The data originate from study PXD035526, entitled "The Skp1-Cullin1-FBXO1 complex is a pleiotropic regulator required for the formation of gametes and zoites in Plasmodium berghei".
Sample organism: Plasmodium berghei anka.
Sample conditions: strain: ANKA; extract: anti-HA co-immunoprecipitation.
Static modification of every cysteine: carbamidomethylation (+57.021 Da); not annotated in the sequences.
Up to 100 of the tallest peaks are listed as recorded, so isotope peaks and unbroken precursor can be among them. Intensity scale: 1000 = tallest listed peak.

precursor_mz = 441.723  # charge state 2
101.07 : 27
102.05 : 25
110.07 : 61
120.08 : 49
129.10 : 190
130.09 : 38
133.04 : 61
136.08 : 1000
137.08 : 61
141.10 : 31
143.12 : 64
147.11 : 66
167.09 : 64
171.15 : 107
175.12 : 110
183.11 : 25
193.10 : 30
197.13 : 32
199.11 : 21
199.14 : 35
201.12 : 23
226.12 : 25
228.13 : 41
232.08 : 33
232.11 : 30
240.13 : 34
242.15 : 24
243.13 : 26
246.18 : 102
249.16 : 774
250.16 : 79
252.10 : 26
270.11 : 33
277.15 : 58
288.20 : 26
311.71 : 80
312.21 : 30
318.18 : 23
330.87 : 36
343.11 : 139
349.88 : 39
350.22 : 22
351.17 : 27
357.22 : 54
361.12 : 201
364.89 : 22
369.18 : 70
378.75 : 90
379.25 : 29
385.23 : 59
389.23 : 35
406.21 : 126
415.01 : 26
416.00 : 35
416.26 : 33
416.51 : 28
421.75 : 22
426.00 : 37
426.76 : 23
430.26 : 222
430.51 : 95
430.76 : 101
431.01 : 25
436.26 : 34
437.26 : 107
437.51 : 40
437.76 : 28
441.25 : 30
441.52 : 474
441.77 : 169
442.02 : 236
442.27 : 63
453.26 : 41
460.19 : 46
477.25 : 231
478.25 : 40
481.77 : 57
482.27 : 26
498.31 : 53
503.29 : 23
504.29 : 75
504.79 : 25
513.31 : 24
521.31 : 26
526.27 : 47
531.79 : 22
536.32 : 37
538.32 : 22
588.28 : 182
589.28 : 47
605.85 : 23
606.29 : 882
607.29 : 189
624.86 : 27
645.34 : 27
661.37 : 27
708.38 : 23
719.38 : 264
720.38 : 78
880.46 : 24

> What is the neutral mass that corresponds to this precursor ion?
Mass (neutral) 881.431 Da, computed as (m/z − 1.00728) × 2.

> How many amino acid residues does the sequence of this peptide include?
It has 7 residues.

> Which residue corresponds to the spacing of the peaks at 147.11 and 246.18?
A gap of 99.07 fits valine (V), residue mass 99.07.

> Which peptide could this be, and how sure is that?
YIEACVK
Probability: 0.99

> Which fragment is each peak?
147.11 y1 | 246.18 y2 | 606.29 y5 | 719.38 y6 | 277.15 b2 | 129.10 y1-H2O | 130.09 y1-NH3 | 588.28 y5-H2O | 249.16 a2 | 232.08 AC internal | 243.13 IE internal | 343.11 EAC-H2O internal | 361.12 EAC internal | 460.19 EACV internal | 102.05 Imm-E | 133.04 Imm-C(cam) | 136.08 Imm-Y | 137.08 Imm-Y iso1 | 250.16 a2 iso1 | 589.28 y5-H2O iso1 | 607.29 y5 iso1 | 720.38 y6 iso1

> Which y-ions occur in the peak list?
y1, y2, y5 and y6.

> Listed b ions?
b2.

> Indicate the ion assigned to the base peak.
m/z 136.08 is identified as Imm-Y, representing the immonium ion of tyrosine.

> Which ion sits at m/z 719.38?
m/z: 719.38 | Ion: y6 | Description: the last 6 residues (IEACVK), charge 1+